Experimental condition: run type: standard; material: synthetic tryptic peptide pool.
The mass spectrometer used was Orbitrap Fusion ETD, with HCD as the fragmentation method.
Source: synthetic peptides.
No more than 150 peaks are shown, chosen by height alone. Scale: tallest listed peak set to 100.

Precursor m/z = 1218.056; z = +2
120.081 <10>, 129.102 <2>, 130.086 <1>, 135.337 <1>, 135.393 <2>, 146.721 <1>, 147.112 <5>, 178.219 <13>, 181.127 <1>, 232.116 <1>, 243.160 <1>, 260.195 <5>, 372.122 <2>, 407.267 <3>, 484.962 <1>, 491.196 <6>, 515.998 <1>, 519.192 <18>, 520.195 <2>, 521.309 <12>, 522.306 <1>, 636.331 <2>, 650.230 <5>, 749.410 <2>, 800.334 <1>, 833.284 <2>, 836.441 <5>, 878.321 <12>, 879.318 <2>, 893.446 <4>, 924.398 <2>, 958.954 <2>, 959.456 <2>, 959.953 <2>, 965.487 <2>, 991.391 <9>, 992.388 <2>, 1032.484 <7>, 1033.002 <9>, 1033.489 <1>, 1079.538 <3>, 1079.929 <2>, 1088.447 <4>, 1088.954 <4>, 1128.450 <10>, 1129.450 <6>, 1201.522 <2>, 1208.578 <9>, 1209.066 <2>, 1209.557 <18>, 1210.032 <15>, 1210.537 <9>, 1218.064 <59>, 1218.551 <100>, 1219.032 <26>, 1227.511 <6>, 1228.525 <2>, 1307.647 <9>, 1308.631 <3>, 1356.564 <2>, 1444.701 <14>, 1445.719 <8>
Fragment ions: 120.081 immonium F; 129.102 y1-H2O; 130.086 y1-NH3; 147.112 y1; 243.160 y2-NH3; 260.195 y2; 372.122 b3; 407.267 y3; 491.196 a4; 519.192 b4; 520.195 b4 isotope; 521.309 y4; 522.306 y4 isotope; 636.331 y5; 650.230 b5; 749.410 y6; 800.334 b13 2+; 836.441 y7; 878.321 b7; 879.318 b7 isotope; 893.446 y15 2+; 958.954 y16 2+; 959.456 y16 2+ isotope; 959.953 y16 2+ 2nd isotope; 965.487 y8; 991.391 b8; 992.388 b8 isotope; 1032.484 y17 2+; 1033.002 y17 2+ isotope; 1033.489 y17 2+ 2nd isotope; 1079.538 y9; 1079.929 b18-NH3 2+; 1088.447 b18 2+; 1088.954 b18 2+ isotope; 1128.450 b9; 1129.450 b9 isotope; 1208.578 y10; 1209.557 precursor-NH3 2+; 1218.064 precursor 2+; 1218.551 precursor 2+ isotope; 1227.511 b10; 1228.525 b10 isotope; 1307.647 y11; 1308.631 y11 isotope; 1356.564 b11; 1444.701 y12; 1445.719 y12 isotope
Peptide call: C(pyrocam)IDFMNNIHVENESLDNFLK
How sure: 70%